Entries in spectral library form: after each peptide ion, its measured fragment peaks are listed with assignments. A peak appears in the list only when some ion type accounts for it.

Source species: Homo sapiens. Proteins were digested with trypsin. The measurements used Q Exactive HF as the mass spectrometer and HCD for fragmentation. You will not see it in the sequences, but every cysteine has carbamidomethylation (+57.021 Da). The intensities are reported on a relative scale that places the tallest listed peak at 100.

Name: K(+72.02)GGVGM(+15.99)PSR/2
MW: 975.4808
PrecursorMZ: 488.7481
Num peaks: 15
230.150 21 a2
258.146 40 b2
315.167 68 b3
359.203 55 y3
386.239 23 a4
414.235 9 b4
456.746 13 p-CH4SO++
499.263 48 y5-CH4SO
506.245 9 y4
563.261 47 y5
598.329 14 y6-CH4SO
655.354 74 y7-CH4SO
712.374 100 y8-CH4SO
719.356 33 y7
776.370 62 y8
Confidence: 0.90